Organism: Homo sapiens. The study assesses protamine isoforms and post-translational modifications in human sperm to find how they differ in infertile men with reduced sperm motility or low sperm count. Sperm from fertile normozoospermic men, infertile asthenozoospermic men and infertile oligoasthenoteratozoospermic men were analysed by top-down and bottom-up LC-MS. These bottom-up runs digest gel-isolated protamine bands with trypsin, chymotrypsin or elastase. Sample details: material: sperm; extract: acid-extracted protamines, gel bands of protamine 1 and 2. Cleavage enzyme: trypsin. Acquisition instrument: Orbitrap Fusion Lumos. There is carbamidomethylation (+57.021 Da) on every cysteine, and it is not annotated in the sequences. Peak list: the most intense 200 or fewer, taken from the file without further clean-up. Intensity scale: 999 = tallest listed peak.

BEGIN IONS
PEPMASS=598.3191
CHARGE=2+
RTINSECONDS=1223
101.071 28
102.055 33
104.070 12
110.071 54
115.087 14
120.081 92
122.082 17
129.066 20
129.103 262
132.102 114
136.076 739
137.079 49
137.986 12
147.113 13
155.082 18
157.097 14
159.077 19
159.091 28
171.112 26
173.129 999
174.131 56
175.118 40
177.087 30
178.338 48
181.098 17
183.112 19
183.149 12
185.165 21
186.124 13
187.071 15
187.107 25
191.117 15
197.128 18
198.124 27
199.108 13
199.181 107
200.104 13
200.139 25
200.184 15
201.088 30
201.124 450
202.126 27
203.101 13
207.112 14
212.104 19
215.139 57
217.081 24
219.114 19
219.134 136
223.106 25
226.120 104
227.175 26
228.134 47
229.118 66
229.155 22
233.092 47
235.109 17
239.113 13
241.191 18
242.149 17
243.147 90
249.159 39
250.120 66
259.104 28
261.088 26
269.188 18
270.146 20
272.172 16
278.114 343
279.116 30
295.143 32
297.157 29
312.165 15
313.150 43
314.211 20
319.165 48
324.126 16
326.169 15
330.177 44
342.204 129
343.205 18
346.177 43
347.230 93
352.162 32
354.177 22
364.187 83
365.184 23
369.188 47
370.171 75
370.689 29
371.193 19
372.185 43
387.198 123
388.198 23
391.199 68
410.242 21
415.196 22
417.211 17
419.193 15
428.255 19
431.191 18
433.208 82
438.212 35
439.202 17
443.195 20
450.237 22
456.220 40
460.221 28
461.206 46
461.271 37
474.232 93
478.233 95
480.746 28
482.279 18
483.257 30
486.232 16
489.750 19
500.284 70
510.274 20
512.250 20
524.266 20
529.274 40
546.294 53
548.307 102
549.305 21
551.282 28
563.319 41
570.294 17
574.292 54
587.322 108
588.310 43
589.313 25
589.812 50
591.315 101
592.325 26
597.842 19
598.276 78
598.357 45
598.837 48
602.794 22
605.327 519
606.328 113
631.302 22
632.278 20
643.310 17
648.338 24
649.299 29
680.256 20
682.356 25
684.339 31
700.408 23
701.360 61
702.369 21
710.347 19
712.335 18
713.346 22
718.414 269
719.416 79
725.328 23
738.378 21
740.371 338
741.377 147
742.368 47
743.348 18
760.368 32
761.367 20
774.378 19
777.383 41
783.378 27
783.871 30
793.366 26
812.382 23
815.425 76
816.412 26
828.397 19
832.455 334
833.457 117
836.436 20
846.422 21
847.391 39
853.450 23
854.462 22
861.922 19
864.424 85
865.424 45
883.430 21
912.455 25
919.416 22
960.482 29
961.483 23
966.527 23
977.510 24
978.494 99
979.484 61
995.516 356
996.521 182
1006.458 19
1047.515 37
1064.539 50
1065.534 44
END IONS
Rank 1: SLYNLGSNKSI
How sure: confident
Error: -0.7 ppm; Intensity explained: 59%; Backbone bonds with an ion: 9 of 10; Taxon: Homo sapiens; Cleavage: one end was not made by the enzyme
Peak identities: 173.13 a2, 136.08 imm. Y, 605.33 y6, 201.12 b2, 995.52 y9, 278.11 internal YN, 832.46 y8, 718.41 y7, 996.52 y9 13C, 219.13 y2, 387.20 internal GSNK, 833.46 y8 13C, 132.10 y1, 606.33 y6 13C, 587.32 y6-H2O, 548.31 y5, 591.32 b5, 978.49 y9-NH3, 478.23 b4, 347.23 y3, 243.15 internal NK, 364.19 b3, 719.42 y7 13C, 815.43 y8-NH3, 391.20 internal LYN, 250.12 internal YN-CO, 174.13 a2 13C, 574.29 b5-NH3, 546.29 y10-NH3(2+), 589.81 parent-NH3(2+), 1064.54 b10, 137.08 imm. Y 13C, 228.13 internal NL, 461.21 b4-NH3, 330.18 internal SNK, 1065.53 b10 13C, 346.18 b3-H2O, 563.32 a5, 461.27 y4, 1047.52 b10-NH3, 279.12 internal YN 13C, 960.48 b9-NH3, 460.22 b4-H2O, 259.10 internal GSN, 480.75 b9-NH3(2+), 202.13 b2 13C, 171.11 internal LG, 200.14 internal NL-CO, 648.34 b6, 977.51 b9, 961.48 b9-NH3 13C, 388.20 internal GSNK 13C, 450.24 a4, 549.31 y5 13C, 524.27 b10-NH3(2+), 489.75 y9-NH3(2+), 183.11 b2-H2O, 417.21 internal SNKS, 312.17 internal SNK-H2O